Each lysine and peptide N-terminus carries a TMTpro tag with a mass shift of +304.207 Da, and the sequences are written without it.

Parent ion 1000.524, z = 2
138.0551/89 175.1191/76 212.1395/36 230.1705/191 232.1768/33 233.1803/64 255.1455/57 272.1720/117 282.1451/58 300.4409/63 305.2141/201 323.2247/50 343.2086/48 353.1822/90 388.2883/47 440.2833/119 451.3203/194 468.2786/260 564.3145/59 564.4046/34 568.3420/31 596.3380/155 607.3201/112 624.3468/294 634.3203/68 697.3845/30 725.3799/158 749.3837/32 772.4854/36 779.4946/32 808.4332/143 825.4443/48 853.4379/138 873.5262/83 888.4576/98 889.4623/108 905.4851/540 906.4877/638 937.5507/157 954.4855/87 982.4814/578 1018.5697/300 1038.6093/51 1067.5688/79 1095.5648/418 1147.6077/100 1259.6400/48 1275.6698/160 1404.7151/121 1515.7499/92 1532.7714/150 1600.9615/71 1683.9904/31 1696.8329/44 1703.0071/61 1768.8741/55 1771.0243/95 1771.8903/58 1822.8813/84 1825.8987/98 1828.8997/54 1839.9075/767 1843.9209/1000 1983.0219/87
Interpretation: YQEQELPPSPPSAPR
Probability: 99%
Calculated monoisotopic mass: 1999.0335 Da; Explained intensity: 52%; From protein: Ras-related protein R-Ras (RRAS, P10301); Location: 193-207; Protein's organism: Homo sapiens; Order not shown by the fragments: P8-S9, P10-S12
Interpreted peaks: y1 = 175.1191 | y2 = 272.1720 | y3 = 343.2086 | y6 = 624.3468 | y8 = 808.4332 | y9 = 905.4851 | y10 = 1018.5697 | y11 = 1147.6077 | y12 = 1275.6698 | y13 = 1404.7151 | y14 = 1532.7714 | b1 = 468.2786 | b2 = 596.3380 | b3 = 725.3799 | b4 = 853.4379 | b5 = 982.4814 | b6 = 1095.5648 | y2-NH3 = 255.1455 | y6-NH3 = 607.3201 | y9-NH3 = 888.4576 | y14-NH3 = 1515.7499 | a1 = 440.2833 | a2 = 568.3420 | a3 = 697.3845 | a4 = 825.4443 | a5 = 954.4855 | a6 = 1067.5688 | internal PPS = 282.1451 | internal PPSA = 353.1822 | intact tag = 305.2141 | y9-NH3 isotope = 889.4623

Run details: Organism of origin: Homo sapiens. Proteins were proteolysed with trypsin. Acquisition was done on Q Exactive HF-X. The peak lists were processed by MaxQuant, which moves fragments of known charge to their 1+ m/z.